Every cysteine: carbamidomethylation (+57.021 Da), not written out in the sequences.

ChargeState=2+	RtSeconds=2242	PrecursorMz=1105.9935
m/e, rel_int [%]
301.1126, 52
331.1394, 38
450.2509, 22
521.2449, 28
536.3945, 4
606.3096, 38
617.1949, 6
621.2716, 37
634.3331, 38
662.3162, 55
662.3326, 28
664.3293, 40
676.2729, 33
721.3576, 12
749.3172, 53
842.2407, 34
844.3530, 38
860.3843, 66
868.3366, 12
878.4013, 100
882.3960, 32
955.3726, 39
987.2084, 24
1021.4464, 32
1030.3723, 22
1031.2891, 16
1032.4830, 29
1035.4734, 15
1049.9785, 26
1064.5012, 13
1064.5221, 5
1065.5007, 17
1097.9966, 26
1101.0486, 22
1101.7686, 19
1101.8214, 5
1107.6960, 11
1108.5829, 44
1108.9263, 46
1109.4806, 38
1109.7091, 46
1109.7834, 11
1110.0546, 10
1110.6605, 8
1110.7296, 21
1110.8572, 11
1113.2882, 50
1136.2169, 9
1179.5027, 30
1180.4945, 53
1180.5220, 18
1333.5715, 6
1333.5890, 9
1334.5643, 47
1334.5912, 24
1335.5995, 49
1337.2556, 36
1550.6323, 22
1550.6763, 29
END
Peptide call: IGCFALSEPGN(deam)GSDAGAASTTAR
Probability correct: 40%
Could also be: none of these (confidence 60%)
What each peak is: 878.40 [b8], 860.38 [b8-H2O], 331.14 [b3], 606.31 [y6], 634.33 [a6], 1179.50 [y13], 1032.48 [b10], 662.33 [b6], 1065.50 [y12 iso1], 1064.50 [y12], 1333.59 [y15]

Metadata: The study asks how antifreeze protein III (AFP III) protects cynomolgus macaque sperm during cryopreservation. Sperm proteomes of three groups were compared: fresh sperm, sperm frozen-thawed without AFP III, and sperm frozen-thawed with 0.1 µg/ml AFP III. The sample: organism: Macaca fascicularis; material: sperm. The peptides come from proteins digested with trypsin. Mass spectrometer used: timsTOF Pro.